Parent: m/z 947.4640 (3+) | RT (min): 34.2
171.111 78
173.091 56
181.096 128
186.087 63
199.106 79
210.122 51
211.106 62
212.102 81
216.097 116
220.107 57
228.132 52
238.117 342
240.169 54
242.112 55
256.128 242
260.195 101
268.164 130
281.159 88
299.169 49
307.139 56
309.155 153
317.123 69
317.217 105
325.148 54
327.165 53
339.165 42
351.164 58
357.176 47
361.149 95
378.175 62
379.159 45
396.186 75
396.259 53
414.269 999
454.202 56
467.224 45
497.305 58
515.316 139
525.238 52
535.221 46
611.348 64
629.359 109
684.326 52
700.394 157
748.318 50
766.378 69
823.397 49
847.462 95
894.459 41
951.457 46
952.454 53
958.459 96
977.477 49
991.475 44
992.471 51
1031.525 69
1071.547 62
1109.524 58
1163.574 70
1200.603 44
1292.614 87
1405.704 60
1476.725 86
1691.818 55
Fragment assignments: 414.269 y4+; 238.117 b3-H2O+; 256.128 b3+; 700.394 y7+; 309.155 b4-H2O+; 515.316 y5+; 268.164 internal PGL; 181.096 internal PT-H2O; 216.097 internal SQ; 629.359 y6+; 317.217 y3+; 260.195 y2+; 847.462 y8+; 1292.614 y11+; 1476.725 y13+; 199.106 internal PT; 171.111 internal LG; 396.186 b5-H2O+; 1163.574 y10+; 1031.525 y9-H2O+; 317.123 internal NW[+15.9949]; 611.348 y6-H2O+; 186.087 internal GQ; 1405.704 y12+; 497.305 y5-H2O+; 173.091 internal TA; 454.202 internal THSQ; 1691.818 y15+; 327.165 b4+; 396.259 y4-H2O+; 228.132 a3+; 992.471 y18-NH3++; 823.397 b10-NH3+; 299.169 a4+; 357.176 internal LEN; 467.224 b6-H2O+; 339.165 internal LEN-H2O
Assignment: GPTASAGQLGATHSQALENW[+15.9949]FANTPGLK - 75%

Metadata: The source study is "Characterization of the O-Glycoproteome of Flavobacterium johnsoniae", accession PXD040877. Material from Flavobacterium johnsoniae UW101 was analysed. Sample conditions: strain: UW101; material: soluble fraction; extract: SDS-PAGE gel bands, trypsin digest. The proteins were cleaved with trypsin. Spectra were acquired on Orbitrap Fusion Lumos.